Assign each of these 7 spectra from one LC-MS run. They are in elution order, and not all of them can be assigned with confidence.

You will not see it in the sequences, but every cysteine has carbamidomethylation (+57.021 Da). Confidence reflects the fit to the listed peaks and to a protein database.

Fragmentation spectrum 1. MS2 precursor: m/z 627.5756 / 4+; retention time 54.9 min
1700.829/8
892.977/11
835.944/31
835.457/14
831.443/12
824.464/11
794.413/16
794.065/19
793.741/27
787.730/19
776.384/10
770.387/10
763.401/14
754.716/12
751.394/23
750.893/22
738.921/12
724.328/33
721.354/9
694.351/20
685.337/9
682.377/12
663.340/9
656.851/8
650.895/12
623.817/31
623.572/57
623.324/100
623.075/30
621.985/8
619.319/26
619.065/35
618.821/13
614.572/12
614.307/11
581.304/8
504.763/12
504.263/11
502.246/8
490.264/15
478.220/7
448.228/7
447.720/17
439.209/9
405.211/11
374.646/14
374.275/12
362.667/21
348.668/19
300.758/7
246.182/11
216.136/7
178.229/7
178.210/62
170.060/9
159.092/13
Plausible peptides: unassigned

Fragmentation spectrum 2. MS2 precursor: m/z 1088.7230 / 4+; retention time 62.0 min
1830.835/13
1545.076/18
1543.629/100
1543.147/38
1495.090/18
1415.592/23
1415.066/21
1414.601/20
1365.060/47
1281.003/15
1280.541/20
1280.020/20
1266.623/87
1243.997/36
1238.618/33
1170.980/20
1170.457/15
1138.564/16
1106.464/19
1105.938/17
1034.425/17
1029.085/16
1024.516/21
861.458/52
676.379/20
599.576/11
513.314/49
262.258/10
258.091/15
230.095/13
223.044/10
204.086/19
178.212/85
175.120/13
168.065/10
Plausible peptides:
  RSVAVYGQYGGQPCVGNAFETQSCEPTRGCPTEEGCGER via the M+1 peak - probable, 90%
Explained peaks:
1830.835/13 = ?
1545.076/18 = ?
1543.629/100 = ?
1543.147/38 = y27²⁺
1495.090/18 = ?
1415.592/23 = ?
1415.066/21 = ?
1414.601/20 = y25²⁺
1365.060/47 = y24²⁺
1281.003/15 = ?
1280.541/20 = ?
1280.020/20 = ?
1266.623/87 = b12
1243.997/36 = y21²⁺
1238.618/33 = ?
1170.980/20 = ?
1170.457/15 = y20²⁺
1138.564/16 = b11
1106.464/19 = ?
1105.938/17 = y19²⁺
1034.425/17 = y9
1029.085/16 = y27³⁺
1024.516/21 = b9
861.458/52 = b8
676.379/20 = b6
599.576/11 = ?
513.314/49 = b5
262.258/10 = ?
258.091/15 = PC internal
230.095/13 = PC-CO internal
223.044/10 = ?
204.086/19 = ?
178.212/85 = ?
175.120/13 = y1
168.065/10 = ?

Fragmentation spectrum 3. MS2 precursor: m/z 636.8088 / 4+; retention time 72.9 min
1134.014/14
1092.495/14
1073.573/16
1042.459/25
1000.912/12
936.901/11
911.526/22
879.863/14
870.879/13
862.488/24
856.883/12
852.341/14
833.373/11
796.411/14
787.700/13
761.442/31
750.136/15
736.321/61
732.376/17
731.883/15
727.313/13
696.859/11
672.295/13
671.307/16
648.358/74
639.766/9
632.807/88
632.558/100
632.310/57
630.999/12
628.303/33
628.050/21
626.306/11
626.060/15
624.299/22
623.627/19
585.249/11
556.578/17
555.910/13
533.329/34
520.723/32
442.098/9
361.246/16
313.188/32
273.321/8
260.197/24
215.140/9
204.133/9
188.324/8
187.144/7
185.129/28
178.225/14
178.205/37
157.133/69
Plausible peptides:
  AIQLSYNPDESSKPNTIDTATLK + a calcium ion in place of two protons (+37.947 Da) (site open) - uncertain, 40%
  something unlisted - uncertain, 60%
Explained peaks:
1134.014/14 = b21-H2O²⁺
1092.495/14 = b20²⁺
1073.573/16 = ?
1042.459/25 = ?
1000.912/12 = ?
936.901/11 = ?
911.526/22 = ?
879.863/14 = ?
870.879/13 = ?
862.488/24 = y8
856.883/12 = ?
852.341/14 = ?
833.373/11 = ?
796.411/14 = ?
787.700/13 = ?
761.442/31 = y7
750.136/15 = ?
736.321/61 = b13²⁺
732.376/17 = ?
731.883/15 = ?
727.313/13 = b13-H2O²⁺
696.859/11 = ?
672.295/13 = ?
671.307/16 = ?
648.358/74 = y6
639.766/9 = ?
632.807/88 = prec-NH3⁴⁺ iso1
632.558/100 = prec-NH3⁴⁺
632.310/57 = prec-H2O⁴⁺
630.999/12 = ?
628.303/33 = ?
628.050/21 = ?
626.306/11 = ?
626.060/15 = ?
624.299/22 = ?
623.627/19 = y17³⁺
585.249/11 = ?
556.578/17 = ?
555.910/13 = ?
533.329/34 = y5
520.723/32 = ?
442.098/9 = ?
361.246/16 = y3
313.188/32 = b3
273.321/8 = ?
260.197/24 = y2
215.140/9 = TI internal
204.133/9 = ?
188.324/8 = ?
187.144/7 = TI-CO internal
185.129/28 = b2
178.225/14 = ?
178.205/37 = ?
157.133/69 = a2

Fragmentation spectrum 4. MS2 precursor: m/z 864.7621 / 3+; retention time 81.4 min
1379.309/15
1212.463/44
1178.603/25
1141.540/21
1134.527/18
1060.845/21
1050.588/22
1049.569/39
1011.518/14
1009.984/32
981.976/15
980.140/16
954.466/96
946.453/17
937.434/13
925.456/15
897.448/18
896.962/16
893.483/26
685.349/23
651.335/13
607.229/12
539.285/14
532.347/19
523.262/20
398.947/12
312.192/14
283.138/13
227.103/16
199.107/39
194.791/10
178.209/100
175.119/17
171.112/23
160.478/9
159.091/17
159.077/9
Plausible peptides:
  TPLSSAQPQGSCSLEGVEIKGGSFR - probable, 90%
Termini: one end was not made by the enzyme
Explained peaks:
1379.309/15 = ?
1212.463/44 = ?
1178.603/25 = y11
1141.540/21 = ?
1134.527/18 = ?
1060.845/21 = ?
1050.588/22 = ?
1049.569/39 = y10
1011.518/14 = ?
1009.984/32 = y19-NH3²⁺
981.976/15 = ?
980.140/16 = ?
954.466/96 = y18²⁺
946.453/17 = ?
937.434/13 = ?
925.456/15 = ?
897.448/18 = ?
896.962/16 = ?
893.483/26 = y8
685.349/23 = b7
651.335/13 = ?
607.229/12 = ?
539.285/14 = b6-H2O
532.347/19 = ?
523.262/20 = y5
398.947/12 = ?
312.192/14 = b3
283.138/13 = PQG internal
227.103/16 = ?
199.107/39 = b2
194.791/10 = ?
178.209/100 = ?
175.119/17 = y1
171.112/23 = a2
160.478/9 = ?
159.091/17 = ?
159.077/9 = SA internal

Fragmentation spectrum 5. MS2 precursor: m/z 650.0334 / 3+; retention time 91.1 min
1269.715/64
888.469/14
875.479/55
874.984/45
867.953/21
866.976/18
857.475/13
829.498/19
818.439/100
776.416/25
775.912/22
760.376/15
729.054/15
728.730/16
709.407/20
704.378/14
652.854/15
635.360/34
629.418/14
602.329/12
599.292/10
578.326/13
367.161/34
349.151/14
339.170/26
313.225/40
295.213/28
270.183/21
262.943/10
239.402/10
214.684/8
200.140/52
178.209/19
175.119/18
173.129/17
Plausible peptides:
  AKLPD(-18.01)ATPTELAELVNKR - outside chance, 35%
  something unlisted - favoured, 65%
Explained peaks:
1269.715/64 = y11
888.469/14 = ?
875.479/55 = y16²⁺ iso1
874.984/45 = y16²⁺
867.953/21 = ?
866.976/18 = ?
857.475/13 = ?
829.498/19 = y7
818.439/100 = y15²⁺
776.416/25 = ?
775.912/22 = ?
760.376/15 = ?
729.054/15 = ?
728.730/16 = ?
709.407/20 = ?
704.378/14 = ?
652.854/15 = ?
635.360/34 = y11²⁺
629.418/14 = y5
602.329/12 = ?
599.292/10 = ?
578.326/13 = b6
367.161/34 = PD(-18.01)AT internal
349.151/14 = ?
339.170/26 = ?
313.225/40 = b3
295.213/28 = b3-H2O
270.183/21 = ?
262.943/10 = ?
239.402/10 = ?
214.684/8 = ?
200.140/52 = b2
178.209/19 = ?
175.119/18 = y1
173.129/17 = ?

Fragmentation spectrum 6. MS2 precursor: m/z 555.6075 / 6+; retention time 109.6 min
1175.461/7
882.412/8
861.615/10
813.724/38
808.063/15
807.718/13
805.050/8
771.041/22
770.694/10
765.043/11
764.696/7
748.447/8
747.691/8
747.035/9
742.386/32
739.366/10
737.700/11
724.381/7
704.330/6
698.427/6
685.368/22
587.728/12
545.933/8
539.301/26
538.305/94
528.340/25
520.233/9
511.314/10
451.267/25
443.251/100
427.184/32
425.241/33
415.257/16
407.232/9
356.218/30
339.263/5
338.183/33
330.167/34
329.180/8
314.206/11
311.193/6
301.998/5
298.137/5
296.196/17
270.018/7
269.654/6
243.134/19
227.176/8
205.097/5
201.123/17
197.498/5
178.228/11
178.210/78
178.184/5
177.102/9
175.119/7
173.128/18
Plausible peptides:
  TDTSHHDQDHPTLNKITPSLAEFGFSLYR via the M+1 peak - probable, 90%
Explained peaks:
1175.461/7 = ?
882.412/8 = ?
861.615/10 = ?
813.724/38 = b22³⁺
808.063/15 = ?
807.718/13 = ?
805.050/8 = ?
771.041/22 = ?
770.694/10 = ?
765.043/11 = ?
764.696/7 = ?
748.447/8 = ?
747.691/8 = ?
747.035/9 = b20³⁺
742.386/32 = y6
739.366/10 = ?
737.700/11 = ?
724.381/7 = y6-H2O
704.330/6 = ?
698.427/6 = ?
685.368/22 = y5
587.728/12 = b10²⁺
545.933/8 = ?
539.301/26 = ?
538.305/94 = ?
528.340/25 = ?
520.233/9 = ?
511.314/10 = ?
451.267/25 = y3
443.251/100 = ?
427.184/32 = ?
425.241/33 = ?
415.257/16 = ?
407.232/9 = ?
356.218/30 = ?
339.263/5 = ?
338.183/33 = y2
330.167/34 = ?
329.180/8 = TLN internal
314.206/11 = ?
311.193/6 = ?
301.998/5 = ?
298.137/5 = ?
296.196/17 = ?
270.018/7 = ?
269.654/6 = y4²⁺
243.134/19 = ?
227.176/8 = ?
205.097/5 = ?
201.123/17 = ?
197.498/5 = ?
178.228/11 = ?
178.210/78 = ?
178.184/5 = ?
177.102/9 = ?
175.119/7 = y1
173.128/18 = ?

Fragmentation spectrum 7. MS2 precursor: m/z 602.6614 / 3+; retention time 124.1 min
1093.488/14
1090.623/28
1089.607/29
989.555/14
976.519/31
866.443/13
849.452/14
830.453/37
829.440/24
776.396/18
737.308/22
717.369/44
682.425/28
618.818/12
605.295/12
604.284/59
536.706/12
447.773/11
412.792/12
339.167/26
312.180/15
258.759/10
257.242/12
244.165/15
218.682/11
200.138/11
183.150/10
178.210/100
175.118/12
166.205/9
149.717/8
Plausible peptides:
  TVDRPFLFLIYEHR - probable, 90%
Protein's organism: Macaca mulatta
Termini: one end was not made by the enzyme
Explained peaks:
1093.488/14 = ?
1090.623/28 = y8
1089.607/29 = b9
989.555/14 = ?
976.519/31 = b8
866.443/13 = ?
849.452/14 = ?
830.453/37 = y6
829.440/24 = ?
776.396/18 = ?
737.308/22 = ?
717.369/44 = y5
682.425/28 = ?
618.818/12 = ?
605.295/12 = ?
604.284/59 = y4
536.706/12 = ?
447.773/11 = ?
412.792/12 = ?
339.167/26 = ?
312.180/15 = y2
258.759/10 = ?
257.242/12 = ?
244.165/15 = ?
218.682/11 = ?
200.138/11 = ?
183.150/10 = ?
178.210/100 = ?
175.118/12 = y1
166.205/9 = ?
149.717/8 = ?

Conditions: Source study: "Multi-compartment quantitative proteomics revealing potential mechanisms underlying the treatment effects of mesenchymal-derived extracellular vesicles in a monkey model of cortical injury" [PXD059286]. Sample species: Macaca mulatta. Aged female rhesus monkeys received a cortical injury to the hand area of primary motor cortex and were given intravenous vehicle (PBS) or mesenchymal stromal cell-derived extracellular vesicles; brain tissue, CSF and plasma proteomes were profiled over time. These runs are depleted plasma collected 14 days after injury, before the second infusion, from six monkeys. Sample conditions: material: depleted plasma; health: cortical injury of primary motor cortex; time: 14 days after injury (before second infusion). Proteins were subjected to digestion with trypsin. MS instrument: Orbitrap Fusion Lumos | fragmentation: HCD.